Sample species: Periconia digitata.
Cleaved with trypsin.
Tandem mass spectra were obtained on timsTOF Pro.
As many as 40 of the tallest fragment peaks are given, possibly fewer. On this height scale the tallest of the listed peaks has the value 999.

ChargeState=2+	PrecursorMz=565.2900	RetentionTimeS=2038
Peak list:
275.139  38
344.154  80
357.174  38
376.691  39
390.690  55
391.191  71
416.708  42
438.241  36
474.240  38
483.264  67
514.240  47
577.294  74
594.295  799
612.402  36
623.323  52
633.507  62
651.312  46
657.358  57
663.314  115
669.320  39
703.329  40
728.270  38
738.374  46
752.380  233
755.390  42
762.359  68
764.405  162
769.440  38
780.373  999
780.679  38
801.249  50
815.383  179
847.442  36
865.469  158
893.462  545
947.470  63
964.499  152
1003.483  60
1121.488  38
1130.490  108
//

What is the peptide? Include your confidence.
HLSQQWLAF, fairly high, 90%

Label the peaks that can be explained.
* 594.295 = b5
* 780.373 = b6
* 390.690 = b6++
* 893.462 = b7
* 964.499 = b8
* 762.359 = b6-H2O
* 947.470 = b8-NH3
* 474.240 = b8-NH3++
* 752.380 = a6
* 344.154 = SQQ internal